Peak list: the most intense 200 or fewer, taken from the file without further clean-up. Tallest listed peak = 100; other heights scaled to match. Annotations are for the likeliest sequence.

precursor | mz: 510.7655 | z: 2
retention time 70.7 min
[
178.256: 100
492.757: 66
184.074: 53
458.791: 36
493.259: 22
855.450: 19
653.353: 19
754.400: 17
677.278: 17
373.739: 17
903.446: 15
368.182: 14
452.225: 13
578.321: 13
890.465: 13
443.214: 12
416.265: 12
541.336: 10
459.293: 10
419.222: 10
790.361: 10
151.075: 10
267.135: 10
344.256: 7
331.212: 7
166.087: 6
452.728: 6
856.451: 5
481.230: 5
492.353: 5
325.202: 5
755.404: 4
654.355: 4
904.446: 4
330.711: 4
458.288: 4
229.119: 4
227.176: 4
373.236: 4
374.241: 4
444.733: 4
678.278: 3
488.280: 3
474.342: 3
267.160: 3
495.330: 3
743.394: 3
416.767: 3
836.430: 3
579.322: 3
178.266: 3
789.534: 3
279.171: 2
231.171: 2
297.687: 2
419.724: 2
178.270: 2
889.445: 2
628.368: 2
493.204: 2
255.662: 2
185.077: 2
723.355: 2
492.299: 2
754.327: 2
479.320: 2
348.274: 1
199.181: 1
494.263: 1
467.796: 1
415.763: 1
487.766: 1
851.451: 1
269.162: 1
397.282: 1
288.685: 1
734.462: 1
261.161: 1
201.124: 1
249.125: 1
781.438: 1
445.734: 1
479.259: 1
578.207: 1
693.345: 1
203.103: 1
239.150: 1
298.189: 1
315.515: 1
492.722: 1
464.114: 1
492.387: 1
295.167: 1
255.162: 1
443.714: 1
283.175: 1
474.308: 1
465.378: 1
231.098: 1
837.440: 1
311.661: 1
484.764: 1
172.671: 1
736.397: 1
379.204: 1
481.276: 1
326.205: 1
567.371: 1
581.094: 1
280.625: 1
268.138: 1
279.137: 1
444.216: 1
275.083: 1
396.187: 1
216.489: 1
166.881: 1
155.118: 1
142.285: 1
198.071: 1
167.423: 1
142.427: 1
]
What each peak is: 166.087 is y1 +F, 267.135 is y2 +T, 368.182 is y3 +T, 578.321 is y5 +PI, 693.345 is y6 +D, 229.119 is b2 +VE, 443.214 is b4 +VD, 653.353 is b6 +PI, 754.400 is b7 +T, 855.450 is b8 +T, 249.125 is y2-H2O, 903.446 is y8-H2O, 201.124 is a2, 268.138 is y2 13C, 444.216 is b4 13C, 579.322 is y5 13C, 654.355 is b6 13C, 755.404 is b7 13C, 856.451 is b8 13C, 904.446 is y8-H2O 13C
Candidate: VEVDPITTF (99%)
Modified residues: none
Elemental formula: C47H73N9O16
Theoretical neutral mass: 1019.5175 Da
Share of listed intensity explained: 21%
Backbone bonds with an ion: 6 of 8
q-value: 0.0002
Species: Homo sapiens
Neutral mass: 1019.516 Da
Order taken from the database: V1-E2, P5-I6
Looks chimeric with: GLKELSDFL/2 at m/z 511.28, with 279.171 is y2, 481.230 is y4, 541.336 is b5, 628.368 is b6, 723.355 is y6, 743.394 is b7, 851.451 is y7, 890.465 is b8

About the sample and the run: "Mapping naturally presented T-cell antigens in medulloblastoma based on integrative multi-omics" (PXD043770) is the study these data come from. This one is from Homo sapiens. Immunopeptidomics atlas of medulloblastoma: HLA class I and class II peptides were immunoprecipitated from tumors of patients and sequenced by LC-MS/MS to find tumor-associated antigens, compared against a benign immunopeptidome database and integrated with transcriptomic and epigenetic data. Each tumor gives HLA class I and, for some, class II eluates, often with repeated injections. Experimental condition: material: brain tumor tissue; clinical group: medulloblastoma; extract: HLA class I immunoprecipitation (W6/32). The experiment did not involve protease digestion of the sample. Spectra were acquired by CID fragmentation; the instrument was Orbitrap Fusion Lumos.